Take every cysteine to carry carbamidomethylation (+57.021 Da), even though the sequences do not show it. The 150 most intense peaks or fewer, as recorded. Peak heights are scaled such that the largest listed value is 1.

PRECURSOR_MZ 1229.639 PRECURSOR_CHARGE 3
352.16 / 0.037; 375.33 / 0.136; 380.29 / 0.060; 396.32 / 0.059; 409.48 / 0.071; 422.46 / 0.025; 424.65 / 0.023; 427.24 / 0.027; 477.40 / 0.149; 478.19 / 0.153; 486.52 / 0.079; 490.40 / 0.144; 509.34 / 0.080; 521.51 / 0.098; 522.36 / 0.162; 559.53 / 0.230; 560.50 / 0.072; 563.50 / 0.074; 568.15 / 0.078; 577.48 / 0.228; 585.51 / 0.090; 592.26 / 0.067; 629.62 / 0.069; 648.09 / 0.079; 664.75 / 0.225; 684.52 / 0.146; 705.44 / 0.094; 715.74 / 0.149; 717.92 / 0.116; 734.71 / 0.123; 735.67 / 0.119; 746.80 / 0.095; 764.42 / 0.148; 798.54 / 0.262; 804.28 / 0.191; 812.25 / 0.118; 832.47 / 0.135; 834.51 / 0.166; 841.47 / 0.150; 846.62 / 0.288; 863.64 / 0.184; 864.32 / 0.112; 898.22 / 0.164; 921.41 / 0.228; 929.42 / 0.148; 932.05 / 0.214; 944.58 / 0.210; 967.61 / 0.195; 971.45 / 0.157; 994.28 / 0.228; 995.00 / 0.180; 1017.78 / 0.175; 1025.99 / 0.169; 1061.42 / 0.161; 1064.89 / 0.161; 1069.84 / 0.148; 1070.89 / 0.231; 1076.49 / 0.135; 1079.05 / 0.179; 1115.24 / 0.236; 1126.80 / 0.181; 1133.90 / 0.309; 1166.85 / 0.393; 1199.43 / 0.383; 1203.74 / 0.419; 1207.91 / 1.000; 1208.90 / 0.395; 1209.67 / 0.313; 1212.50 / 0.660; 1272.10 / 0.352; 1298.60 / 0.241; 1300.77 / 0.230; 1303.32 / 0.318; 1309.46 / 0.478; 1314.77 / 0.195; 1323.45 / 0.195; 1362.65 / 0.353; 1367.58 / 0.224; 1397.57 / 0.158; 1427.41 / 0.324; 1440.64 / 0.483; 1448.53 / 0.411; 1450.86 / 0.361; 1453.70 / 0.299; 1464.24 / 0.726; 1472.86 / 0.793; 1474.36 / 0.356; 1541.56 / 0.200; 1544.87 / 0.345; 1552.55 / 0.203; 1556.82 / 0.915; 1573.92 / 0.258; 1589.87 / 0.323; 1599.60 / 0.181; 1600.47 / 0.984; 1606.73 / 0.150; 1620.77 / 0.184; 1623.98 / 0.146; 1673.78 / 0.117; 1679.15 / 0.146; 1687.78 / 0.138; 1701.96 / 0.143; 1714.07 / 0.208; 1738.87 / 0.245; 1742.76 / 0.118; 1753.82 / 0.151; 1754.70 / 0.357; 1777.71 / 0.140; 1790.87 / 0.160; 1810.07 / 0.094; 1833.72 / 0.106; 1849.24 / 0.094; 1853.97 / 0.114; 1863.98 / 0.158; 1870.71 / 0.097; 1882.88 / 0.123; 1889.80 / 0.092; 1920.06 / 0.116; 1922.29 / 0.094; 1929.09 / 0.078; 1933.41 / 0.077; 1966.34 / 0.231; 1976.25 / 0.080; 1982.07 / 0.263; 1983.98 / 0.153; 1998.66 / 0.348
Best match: AQAALQAVNSVQSGNLALAASAAAVDAGMAMAGQSPVLR[Label:13C(6)]
How sure: 30%
Competing matches: something else (prob. 70%)
Interpreted peaks: [(375.33, "y3-18"), (427.24, "a5"), (490.40, "y4"), (577.48, "y5"), (648.09, "y13^2"), (705.44, "y6"), (1166.85, "y11"), (1362.65, "b30^2"), (1367.58, "y29^2"), (1427.41, "b31^2"), (1599.60, "b35^2"), (1606.73, "b17-17"), (1623.98, "b17"), (1673.78, "y35^2"), (1753.82, "b38^2")]

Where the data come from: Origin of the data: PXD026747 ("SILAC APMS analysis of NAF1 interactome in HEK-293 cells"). The sample analysed here came from Homo sapiens. The sample: strain: Flp-In T-REx 293; material: cells; time: 3 h induction. Digest: trypsin. These spectra were measured on LTQ Orbitrap Elite. The fragment scans are low resolution (about ±0.5 m/z).